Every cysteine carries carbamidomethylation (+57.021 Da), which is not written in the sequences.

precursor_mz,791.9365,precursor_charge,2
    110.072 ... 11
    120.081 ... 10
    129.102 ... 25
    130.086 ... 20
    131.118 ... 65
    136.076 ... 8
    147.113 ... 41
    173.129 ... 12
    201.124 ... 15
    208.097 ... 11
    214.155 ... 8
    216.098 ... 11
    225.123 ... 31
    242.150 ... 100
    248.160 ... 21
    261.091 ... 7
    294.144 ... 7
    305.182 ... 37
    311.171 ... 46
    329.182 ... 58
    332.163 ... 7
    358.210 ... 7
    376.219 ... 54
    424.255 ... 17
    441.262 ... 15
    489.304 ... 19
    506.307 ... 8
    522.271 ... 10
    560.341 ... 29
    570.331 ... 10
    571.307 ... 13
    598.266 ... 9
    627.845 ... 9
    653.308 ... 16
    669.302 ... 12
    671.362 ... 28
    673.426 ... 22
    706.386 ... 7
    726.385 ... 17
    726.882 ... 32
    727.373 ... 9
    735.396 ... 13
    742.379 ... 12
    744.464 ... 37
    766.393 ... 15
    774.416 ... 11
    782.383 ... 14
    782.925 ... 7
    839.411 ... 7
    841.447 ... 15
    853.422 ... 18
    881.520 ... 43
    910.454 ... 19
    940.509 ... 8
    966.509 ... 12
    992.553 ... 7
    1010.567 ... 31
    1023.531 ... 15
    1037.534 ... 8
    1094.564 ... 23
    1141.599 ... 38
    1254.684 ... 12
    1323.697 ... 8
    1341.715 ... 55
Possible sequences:
1. IQSLMEHALAIAGTK (prob. 99%)
PTMs: none; Matched intensity: 78%; Backbone bonds with an ion: 14 of 14; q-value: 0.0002; Measured neutral mass: 1581.858 Da
Assigned peaks: b2 (242.150) | b3 (329.182) | y13 (1341.715) | y4 (376.219) | b3-H2O (311.171) | y9 (881.520) | y1 (147.113) | y11 (1141.599) | y8 (744.464) | y3 (305.182) | y14-NH3++ (726.882) | b2-NH3 (225.123) | y10 (1010.567) | y6 (560.341) | y13++ (671.362) | y1-H2O (129.102) | b10 (1094.564) | y7 (673.426) | y2 (248.160) | y1-NH3 (130.086) | b8 (910.454) | y5 (489.304) | b4-H2O (424.255) | y14-H2O++ (726.385) | internal SL (201.124) | b9 (1023.531) | y9++ (441.262) | y11++ (571.307) | y14++ (735.396) | y12 (1254.684) | internal SL-CO (173.129) | imm. H (110.072) | internal QS (216.098) | y12++ (627.845) | a2 (214.155) | y13-H2O (1323.697) | b7 (839.411) | y10-H2O (992.553) | prec-H2O++ (782.925) | internal ME (261.091) | y4-H2O (358.210) | internal SLM (332.163)
Another precursor seems to contribute: LQENSAVVGDYFLK [z=2] - y4 (570.331) | y6 (742.379) | b8 (841.447) | y8 (940.509)

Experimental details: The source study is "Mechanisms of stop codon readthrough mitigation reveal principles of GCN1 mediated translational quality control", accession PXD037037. The study covers Caenorhabditis elegans and Homo sapiens. Peptides were generated by digestion with trypsin. Fragment spectra were generated by HCD and measured on Q Exactive HF.